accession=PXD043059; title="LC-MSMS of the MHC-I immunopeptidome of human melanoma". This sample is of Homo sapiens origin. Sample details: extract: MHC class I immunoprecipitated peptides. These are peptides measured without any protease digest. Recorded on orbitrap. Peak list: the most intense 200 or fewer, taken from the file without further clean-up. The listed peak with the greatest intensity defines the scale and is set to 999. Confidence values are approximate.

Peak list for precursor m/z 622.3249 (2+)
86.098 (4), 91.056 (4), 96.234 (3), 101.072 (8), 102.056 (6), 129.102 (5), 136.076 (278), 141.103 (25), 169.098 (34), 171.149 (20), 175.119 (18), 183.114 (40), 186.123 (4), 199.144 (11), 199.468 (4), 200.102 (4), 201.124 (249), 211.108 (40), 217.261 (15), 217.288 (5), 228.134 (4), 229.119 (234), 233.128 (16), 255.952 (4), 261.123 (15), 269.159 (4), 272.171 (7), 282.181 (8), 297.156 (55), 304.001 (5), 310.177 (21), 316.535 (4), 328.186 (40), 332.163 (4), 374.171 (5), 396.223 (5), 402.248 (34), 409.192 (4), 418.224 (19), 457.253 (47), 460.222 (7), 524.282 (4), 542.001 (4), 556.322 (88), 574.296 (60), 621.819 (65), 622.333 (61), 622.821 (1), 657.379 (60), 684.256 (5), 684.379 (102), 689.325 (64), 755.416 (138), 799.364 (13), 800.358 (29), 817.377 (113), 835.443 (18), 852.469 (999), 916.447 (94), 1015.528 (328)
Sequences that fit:
1. EVYPAQVQGPR, confident
Mass error: -0.4 ppm; Bonds covered: 8 of 10; Source protein: Centrosomal protein of 95 kDa (CEP95, Q96GE4); Protein positions: 322-332; Organism: Homo sapiens; Measured neutral mass: 1242.635 Da
Interpreted peaks:
101.072: imm(Q)
102.056: a_1
136.076: imm(Y)
141.103: int(PA-CO)
169.098: int(PA)
175.119: y_1
200.102: int(AQ)
201.124: a_2
211.108: b_2-H2O
228.134: int(QV)
229.119: b_2
233.128: int(YP-CO)
261.123: int(YP)
272.171: y_2
297.156: int(PAQ)
332.163: int(YPA)
374.171: b_3-H2O
396.223: int(PAQV)
418.224: y_8-NH3(2+)
457.253: y_4
460.222: int(YPAQ)
524.282: int(PAQVQ)
556.322: y_5
684.379: y_6
755.416: y_7
835.443: y_8-NH3
852.469: y_8
1015.528: y_9